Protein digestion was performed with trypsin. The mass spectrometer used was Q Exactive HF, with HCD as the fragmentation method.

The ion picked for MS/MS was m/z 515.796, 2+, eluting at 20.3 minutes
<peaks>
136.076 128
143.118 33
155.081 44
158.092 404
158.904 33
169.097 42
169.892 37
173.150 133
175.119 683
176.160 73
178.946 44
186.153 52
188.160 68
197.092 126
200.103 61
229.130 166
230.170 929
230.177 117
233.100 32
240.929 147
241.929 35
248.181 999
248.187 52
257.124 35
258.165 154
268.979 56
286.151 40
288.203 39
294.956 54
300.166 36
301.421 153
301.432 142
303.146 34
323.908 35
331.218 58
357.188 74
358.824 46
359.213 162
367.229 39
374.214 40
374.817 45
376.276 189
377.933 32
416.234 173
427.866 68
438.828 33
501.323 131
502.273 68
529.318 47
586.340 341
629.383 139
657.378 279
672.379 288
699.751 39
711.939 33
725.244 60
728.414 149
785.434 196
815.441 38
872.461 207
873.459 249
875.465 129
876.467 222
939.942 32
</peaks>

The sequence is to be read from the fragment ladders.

The precursor's neutral mass is 1029.577 Da, given m/z 515.796 and charge 2+.

Reading from the C-terminal end, the y series starts at water plus a proton (19.018):
y1 175.119: +156.101 = R
y ion 374.214: +199.095 = a gap that fits A + Q (order open)
y ion 502.273: +128.059 = a gap that fits Q, or A + G (order open)
y ion 672.379: +170.106 = a gap that fits A + V, or G + L/I (order open)
Interval from the last y ion to the full peptide (MH+): 358.21 = E with the terminal +229.16

b series read N-terminus first; origin at a proton (1.007):
b1 359.213: +358.206 = E with the terminal +229.16
b2 416.234: +57.021 = G
b3 529.318: +113.084 = L/I
b4 586.340: +57.022 = G
b5 657.378: +71.038 = A
b6 728.414: +71.036 = A
b7 785.434: +57.020 = G
What remains between the final b ion and the whole peptide (MH+, less water)? 227.14 = a gap that fits A + R, or L/I + N, or Q + V (order open)

Joining the ladders at b 785.434 and y 175.119: 71.04 = A

For the matched peptide, (+229.16)-EGLGAAGAR, the calculated mass is 1029.577 Da. The masses do not tell L from I, so that choice is not read from the ladders.

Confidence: near certain, 99%
What each peak is: 158.092 = y1-NH3, 175.119 = y1, 200.103 = GAA internal, 229.130 = y2-NH3, 230.170 = tag ion, 257.124 = GAAG internal, 286.151 = y3-NH3, 331.218 = a1, 357.188 = y4-NH3, 359.213 = b1, 374.214 = y4, 416.234 = b2, 501.323 = a3, 502.273 = y6, 529.318 = b3, 586.340 = b4, 629.383 = a5, 657.378 = b5, 672.379 = y8, 728.414 = b6, 785.434 = b7